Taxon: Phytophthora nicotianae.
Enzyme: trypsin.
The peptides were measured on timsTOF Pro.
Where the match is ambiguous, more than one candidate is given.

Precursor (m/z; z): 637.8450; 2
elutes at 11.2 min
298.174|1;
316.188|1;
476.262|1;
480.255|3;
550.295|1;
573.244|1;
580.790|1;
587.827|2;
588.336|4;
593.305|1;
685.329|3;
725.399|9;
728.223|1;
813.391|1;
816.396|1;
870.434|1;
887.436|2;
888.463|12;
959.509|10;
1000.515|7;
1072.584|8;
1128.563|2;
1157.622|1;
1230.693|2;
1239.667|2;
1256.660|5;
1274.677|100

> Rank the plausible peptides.
1. TTIAYHEALQK, 0.99

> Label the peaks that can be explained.
- 298.174: b3-H2O
- 316.188: b3
- 480.255: y8++
- 550.295: b5
- 588.336: y5
- 725.399: y6
- 816.396: b7
- 887.436: b8
- 888.463: y7
- 959.509: y8
- 1000.515: b9
- 1072.584: y9
- 1128.563: b10
- 1274.677: parent

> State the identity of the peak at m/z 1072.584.
The ion at m/z 1072.584 is y9, corresponding to the last 9 residues (IAYHEALQK), charge 1+.

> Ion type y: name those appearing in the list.
y5, y6, y7, y8 and y9.

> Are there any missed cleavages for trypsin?
No.